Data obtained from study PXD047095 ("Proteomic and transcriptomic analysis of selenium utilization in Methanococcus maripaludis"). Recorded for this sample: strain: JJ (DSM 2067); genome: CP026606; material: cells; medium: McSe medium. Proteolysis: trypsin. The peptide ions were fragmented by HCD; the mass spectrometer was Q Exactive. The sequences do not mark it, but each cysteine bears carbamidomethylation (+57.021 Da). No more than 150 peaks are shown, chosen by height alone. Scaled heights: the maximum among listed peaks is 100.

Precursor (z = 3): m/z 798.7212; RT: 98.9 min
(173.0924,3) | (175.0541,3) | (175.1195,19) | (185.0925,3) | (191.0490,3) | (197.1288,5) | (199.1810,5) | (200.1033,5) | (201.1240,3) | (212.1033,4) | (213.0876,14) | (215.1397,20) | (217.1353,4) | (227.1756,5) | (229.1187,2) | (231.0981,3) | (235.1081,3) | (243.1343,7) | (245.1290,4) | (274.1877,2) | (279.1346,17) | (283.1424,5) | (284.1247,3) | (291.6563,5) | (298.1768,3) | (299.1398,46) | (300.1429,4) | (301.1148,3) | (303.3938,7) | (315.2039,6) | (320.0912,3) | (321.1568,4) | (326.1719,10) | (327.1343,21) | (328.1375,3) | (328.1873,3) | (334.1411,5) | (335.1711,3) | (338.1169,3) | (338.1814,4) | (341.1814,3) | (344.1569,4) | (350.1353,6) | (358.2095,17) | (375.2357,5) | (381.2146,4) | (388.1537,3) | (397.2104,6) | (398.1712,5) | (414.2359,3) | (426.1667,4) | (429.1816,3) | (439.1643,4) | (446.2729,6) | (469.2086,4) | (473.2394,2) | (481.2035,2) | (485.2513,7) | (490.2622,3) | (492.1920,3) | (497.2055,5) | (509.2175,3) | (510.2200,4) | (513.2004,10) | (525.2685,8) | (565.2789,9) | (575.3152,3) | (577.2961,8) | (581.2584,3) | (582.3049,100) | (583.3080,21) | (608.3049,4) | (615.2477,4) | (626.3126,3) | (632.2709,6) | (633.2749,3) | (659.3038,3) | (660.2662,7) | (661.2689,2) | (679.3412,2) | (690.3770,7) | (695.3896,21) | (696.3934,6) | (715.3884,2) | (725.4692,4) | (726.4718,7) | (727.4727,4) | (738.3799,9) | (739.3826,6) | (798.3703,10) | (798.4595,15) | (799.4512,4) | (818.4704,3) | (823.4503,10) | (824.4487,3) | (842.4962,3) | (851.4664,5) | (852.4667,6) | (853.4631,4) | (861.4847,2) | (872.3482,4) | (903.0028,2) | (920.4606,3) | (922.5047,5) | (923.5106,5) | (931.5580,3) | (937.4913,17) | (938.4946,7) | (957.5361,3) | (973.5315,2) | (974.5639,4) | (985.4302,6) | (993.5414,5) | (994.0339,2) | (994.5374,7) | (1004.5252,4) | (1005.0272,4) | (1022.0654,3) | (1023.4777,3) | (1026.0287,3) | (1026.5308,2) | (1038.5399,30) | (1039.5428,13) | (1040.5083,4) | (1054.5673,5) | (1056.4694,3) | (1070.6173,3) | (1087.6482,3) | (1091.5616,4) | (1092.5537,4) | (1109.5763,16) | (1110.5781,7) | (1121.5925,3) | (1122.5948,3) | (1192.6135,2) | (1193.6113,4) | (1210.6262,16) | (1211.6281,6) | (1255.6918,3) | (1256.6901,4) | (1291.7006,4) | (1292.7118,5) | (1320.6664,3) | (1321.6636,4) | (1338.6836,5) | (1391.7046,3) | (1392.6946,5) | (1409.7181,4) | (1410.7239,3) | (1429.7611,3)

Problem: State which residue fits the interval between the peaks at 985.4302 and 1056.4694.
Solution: The observed gap, 71.0392, agrees with the residue mass of alanine (A), 71.0371.

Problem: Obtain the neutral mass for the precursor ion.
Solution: (m/z − 1.00728) × 3 = 2393.142 Da.

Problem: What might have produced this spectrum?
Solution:
#1 YYADFPDIAQTATNQIPFYR [99%]

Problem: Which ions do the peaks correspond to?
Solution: internal TA at 173.09 | y1 at 175.12 | internal PD-CO at 185.09 | internal AQ at 200.10 | internal DI-CO at 201.12 | internal PD at 213.09 | internal FP-CO at 217.14 | internal DI at 229.12 | internal YA at 235.11 | internal FP at 245.13 | y4-NH3 2+ at 283.14 | y4 2+ at 291.66 | a2 at 299.14 | a2 isotope at 300.14 | y2-NH3 at 321.16 | internal PDI at 326.17 | b2 at 327.13 | b2 isotope at 328.14 | internal ADF at 334.14 | y2 at 338.18 | internal TNQ at 344.16 | internal YAD at 350.14 | internal PDIA at 397.21 | b3 at 398.17 | internal IAQT at 414.24 | internal FPDI at 473.24 | y3 at 485.25 | internal YADF at 497.21 | b4 at 513.20 | internal PDIAQ at 525.27 | y4-NH3 at 565.28 | y4 at 582.30 | y4 isotope at 583.31 | internal PDIAQT at 626.31 | a5 at 632.27 | a5 isotope at 633.27 | b5 at 660.27 | b5 isotope at 661.27 | y5 at 695.39 | y5 isotope at 696.39 | y6 at 823.45 | y6 isotope at 824.45 | b7 at 872.35 | y7-NH3 at 920.46 | y7 at 937.49 | y7 isotope at 938.49 | b8 at 985.43 | y8 at 1038.54 | y8 isotope at 1039.54 | b9 at 1056.47 | y9-H2O at 1091.56 | y9-NH3 at 1092.55 | y9 at 1109.58 | y9 isotope at 1110.58 | y10-H2O at 1192.61 | y10 at 1210.63 | y10 isotope at 1211.63 | y11-H2O at 1320.67 | y11-NH3 at 1321.66 | y11 at 1338.68 | y12-H2O at 1391.70 | y12-NH3 at 1392.69 | y12 at 1409.72 | y12 isotope at 1410.72

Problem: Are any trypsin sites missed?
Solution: No missed cleavages.